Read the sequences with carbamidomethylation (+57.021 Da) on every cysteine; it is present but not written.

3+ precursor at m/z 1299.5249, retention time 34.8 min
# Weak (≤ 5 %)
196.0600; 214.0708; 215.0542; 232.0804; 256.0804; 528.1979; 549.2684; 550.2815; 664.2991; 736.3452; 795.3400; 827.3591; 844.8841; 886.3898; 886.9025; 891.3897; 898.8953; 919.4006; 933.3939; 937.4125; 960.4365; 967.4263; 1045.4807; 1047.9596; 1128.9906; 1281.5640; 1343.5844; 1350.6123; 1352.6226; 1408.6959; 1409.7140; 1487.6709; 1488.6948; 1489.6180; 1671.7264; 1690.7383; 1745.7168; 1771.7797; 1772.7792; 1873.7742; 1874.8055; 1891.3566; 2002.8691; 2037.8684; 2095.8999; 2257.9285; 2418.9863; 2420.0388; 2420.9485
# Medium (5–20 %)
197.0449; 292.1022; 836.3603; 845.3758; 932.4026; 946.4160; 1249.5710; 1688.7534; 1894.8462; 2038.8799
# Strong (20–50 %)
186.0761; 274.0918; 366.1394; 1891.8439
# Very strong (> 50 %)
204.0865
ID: SNHTGFLHMDCEIK with an N-glycan of about 2206 Da, composition not settled, taking the precursor as the M+2 isotope peak
Certainty: strong, 90%
Observed mass: 3895.553 Da
Peak annotations: 204.0865 (ox HexNAc) | 366.1394 (ox HexHexNAc) | 186.0761 (ox HexNAc-H2O) | 1891.8439 (Y1) | 274.0918 (ox NeuAc-H2O) | 946.4160 (Y1++) | 1688.7534 (Y0) | 292.1022 (ox NeuAc) | 932.4026 (y7) | 2038.8799 (Y1+Fuc iso1) | 1249.5710 (y10) | 549.2684 (y4) | 528.1979 (ox Hex2HexNAc) | 2037.8684 (Y1+Fuc) | 1047.9596 (Y2++) | 1045.4807 (y8) | 844.8841 (Y0++) | 1350.6123 (y11) | 1487.6709 (y12) | 795.3400 (y6) | 1128.9906 (Y3++) | 2418.9863 (Y4) | 664.2991 (y5)

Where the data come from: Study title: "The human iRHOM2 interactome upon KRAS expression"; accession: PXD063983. Taxonomy: Homo sapiens. Cleavage enzyme: trypsin. How were the spectra acquired? On Q Exactive, using HCD.